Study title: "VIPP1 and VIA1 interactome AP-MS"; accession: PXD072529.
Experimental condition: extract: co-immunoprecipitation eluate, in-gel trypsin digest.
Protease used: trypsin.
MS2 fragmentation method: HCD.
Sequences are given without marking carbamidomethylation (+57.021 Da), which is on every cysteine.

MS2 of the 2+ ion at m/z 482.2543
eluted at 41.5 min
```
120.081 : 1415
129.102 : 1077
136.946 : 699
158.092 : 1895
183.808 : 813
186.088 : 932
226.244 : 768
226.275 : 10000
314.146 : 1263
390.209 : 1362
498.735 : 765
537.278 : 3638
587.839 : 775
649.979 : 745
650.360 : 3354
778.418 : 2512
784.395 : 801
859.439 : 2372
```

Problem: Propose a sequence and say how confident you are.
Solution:
#1 NAQLFNTR (firm)

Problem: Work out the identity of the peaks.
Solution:
y3+ 390.209
y4+ 537.278
y5+ 650.360
y6+ 778.418
b2+ 186.088
b3+ 314.146
a2+ 158.092
immonium F 120.081

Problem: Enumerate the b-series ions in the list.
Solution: b2 and b3.

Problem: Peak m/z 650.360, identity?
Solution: m/z 650.360 represents y5+, namely the last 5 residues (LFNTR), charge 1+.